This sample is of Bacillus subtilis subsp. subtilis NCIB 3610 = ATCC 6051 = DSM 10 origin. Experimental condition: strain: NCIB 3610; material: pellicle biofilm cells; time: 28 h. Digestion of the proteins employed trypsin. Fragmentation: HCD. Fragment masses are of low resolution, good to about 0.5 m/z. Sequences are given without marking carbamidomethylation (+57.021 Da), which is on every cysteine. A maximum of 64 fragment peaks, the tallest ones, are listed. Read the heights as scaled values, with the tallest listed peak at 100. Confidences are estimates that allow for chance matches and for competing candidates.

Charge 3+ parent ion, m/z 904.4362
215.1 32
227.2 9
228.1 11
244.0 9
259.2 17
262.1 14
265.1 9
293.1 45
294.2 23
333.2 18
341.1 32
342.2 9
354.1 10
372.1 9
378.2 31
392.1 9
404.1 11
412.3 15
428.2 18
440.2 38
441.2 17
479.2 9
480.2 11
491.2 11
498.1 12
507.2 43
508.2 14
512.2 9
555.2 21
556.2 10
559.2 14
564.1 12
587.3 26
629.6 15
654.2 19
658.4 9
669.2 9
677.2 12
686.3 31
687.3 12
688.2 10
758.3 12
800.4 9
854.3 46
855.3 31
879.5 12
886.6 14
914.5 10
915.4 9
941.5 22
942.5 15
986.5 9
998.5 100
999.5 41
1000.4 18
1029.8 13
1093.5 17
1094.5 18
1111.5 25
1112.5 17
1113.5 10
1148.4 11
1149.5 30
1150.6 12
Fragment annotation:
998.5 → y9
854.3 → y7
507.2 → b4
999.5 → y9 iso1
215.1 → b2
855.3 → y7 iso1
378.2 → b3
686.3 → y5
1111.5 → y10
294.2 → y2
941.5 → y8
555.2 → y4
654.2 → b5
1093.5 → b9
441.2 → y3
1112.5 → y10 iso1
942.5 → y8 iso1
508.2 → b4 iso1
1029.8 → y19²⁺
687.3 → y5 iso1
556.2 → y4 iso1
479.2 → a4
658.4 → y12²⁺
ID: DVYEFPENVFVGGFIGSPAMNFFK (confidence 0.99)
Modifications: none
Precursor error: +3.3 ppm
Intensity explained: 50%
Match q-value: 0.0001
Species: Bacillus subtilis
Neutral mass: 2710.287 Da